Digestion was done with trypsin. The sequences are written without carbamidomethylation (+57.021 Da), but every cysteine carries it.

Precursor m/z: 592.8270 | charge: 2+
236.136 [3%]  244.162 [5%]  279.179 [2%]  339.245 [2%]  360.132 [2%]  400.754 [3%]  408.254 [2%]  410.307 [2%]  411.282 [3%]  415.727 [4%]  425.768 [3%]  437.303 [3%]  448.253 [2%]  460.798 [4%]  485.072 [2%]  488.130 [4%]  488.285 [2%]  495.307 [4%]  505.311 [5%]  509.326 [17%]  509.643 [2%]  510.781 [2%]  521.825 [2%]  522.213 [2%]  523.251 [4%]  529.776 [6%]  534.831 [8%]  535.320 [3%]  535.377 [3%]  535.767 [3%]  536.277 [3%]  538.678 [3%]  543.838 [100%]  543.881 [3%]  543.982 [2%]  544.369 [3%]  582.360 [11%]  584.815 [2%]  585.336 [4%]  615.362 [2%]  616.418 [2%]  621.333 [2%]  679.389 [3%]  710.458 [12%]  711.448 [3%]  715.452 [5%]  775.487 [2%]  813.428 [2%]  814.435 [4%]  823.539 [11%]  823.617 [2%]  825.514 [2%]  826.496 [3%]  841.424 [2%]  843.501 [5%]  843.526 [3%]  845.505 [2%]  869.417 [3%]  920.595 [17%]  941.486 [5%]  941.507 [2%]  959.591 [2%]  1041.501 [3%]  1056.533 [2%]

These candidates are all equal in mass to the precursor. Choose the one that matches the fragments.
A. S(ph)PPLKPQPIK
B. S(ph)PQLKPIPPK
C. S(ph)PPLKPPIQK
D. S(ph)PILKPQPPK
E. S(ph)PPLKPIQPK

The answer is E. Counting the matched b and y ions gives 6 for A, 5 for B, 6 for C, 5 for D and 9 for E.

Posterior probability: 0.99
Fragment assignments: 244.162: y2, 460.798: y8++, 505.311: b5-H3PO4, 509.326: y9++, 543.838: p-H3PO4++, 582.360: y5, 710.458: y6, 715.452: b7-H3PO4, 813.428: b7, 823.539: y7, 843.501: b8-H3PO4, 920.595: y8, 941.486: b8